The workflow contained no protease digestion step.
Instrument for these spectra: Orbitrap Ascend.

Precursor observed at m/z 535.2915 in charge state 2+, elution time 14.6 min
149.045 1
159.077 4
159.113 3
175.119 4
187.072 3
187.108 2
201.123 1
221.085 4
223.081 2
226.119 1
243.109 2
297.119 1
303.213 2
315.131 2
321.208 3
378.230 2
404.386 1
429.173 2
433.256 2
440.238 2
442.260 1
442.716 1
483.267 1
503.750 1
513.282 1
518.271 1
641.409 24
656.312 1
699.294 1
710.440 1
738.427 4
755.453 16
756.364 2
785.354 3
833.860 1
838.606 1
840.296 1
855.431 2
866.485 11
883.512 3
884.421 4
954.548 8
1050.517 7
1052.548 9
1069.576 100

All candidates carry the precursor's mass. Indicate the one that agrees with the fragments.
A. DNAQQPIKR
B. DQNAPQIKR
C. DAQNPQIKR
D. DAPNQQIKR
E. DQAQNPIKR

It's C: DAQNPQIKR.

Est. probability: 99%
Assignments: 159.08 is a(2), 175.12 is y(1), 187.07 is b(2), 297.12 is b(3)-H2O, 303.21 is y(2), 315.13 is b(3), 321.21 is y(5)²⁺, 378.23 is y(6)²⁺, 429.17 is b(4), 442.26 is y(7)²⁺, 641.41 is y(5), 738.43 is y(6)-NH3, 755.45 is y(6), 866.49 is y(7)-NH3, 883.51 is y(7), 954.55 is y(8), 1069.58 is precursor